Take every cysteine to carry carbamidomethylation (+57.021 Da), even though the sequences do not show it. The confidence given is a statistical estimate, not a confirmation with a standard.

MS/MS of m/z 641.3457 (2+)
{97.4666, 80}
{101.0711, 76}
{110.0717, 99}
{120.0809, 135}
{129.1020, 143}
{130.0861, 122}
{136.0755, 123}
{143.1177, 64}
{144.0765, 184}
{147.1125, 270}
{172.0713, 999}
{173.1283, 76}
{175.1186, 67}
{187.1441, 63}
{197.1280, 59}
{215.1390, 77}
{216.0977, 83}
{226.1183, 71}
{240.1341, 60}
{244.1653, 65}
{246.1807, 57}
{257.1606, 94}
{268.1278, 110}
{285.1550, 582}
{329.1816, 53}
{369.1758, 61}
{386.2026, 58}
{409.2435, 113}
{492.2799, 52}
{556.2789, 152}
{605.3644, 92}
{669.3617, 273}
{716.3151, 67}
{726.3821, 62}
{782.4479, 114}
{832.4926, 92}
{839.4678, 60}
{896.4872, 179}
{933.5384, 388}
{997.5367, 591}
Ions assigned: y1 +K at 147.1125 | y2 +V at 246.1807 | y3 +Y at 409.2435 | y4 +M(ox) at 556.2789 | y5 +L at 669.3617 | y6 +L at 782.4479 | y7 +N at 896.4872 | y8 +T at 997.5367 | b2 +NG at 172.0713 | b3 +I at 285.1550 | b4 +T at 386.2026 | y1-H2O at 129.1020 | y1-NH3 at 130.0861 | y4-CH4SO at 492.2799 | y5-CH4SO at 605.3644 | y7-CH4SO at 832.4926 | y8-CH4SO at 933.5384 | b3-NH3 at 268.1278 | b4-NH3 at 369.1758 | a2 at 144.0765 | a3 at 257.1606 | int IT-CO at 187.1441 | int IT-H2O at 197.1280 | int IT at 215.1390 | int TN at 216.0977 | int ITN at 329.1816 | Imm-Y at 136.0755
Plausible peptides:
1. NGITNLLM(ox)YVK (secure, 99%)
Modified residues: oxidation on M8 | Chemical formula: C57H96N14O17S | From protein: Conserved oligomeric Golgi complex subunit 1 (COG1, Q8WTW3) | Observed mass: 1280.677 Da

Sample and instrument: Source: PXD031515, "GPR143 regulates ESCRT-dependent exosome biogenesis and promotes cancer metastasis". The biological material was derived from Homo sapiens. Instrument = Q Exactive.